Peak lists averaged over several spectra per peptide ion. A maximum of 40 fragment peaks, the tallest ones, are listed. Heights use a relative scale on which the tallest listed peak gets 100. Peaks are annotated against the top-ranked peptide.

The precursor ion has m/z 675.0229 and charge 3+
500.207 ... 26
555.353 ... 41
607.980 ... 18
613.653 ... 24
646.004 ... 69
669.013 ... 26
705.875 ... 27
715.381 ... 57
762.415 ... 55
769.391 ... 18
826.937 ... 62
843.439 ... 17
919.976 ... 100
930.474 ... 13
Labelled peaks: 555.35 [y5], 715.38 [y6], 843.44 [y7], 930.47 [y8], 705.88 [y12²⁺], 762.42 [y13²⁺], 826.94 [y14²⁺], 919.98 [y15²⁺], 613.65 [y15³⁺], 646.00 [y16³⁺], 500.21 [b4], 769.39 [b6], 669.01 [precursor-H2O³⁺]
Putative peptide: SPWELRPINSQC(+57.02)GLLPR - 99%
Elemental formula: C89H143N27O25S; Monoisotopic mass: 2022.0469 Da; Matched intensity: 97%; Bonds covered: 10 of 16; Residues the ladder does not order: P7-N9, G13-R17

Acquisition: The sample was taken from Zea mays. Ions fragmented via CID.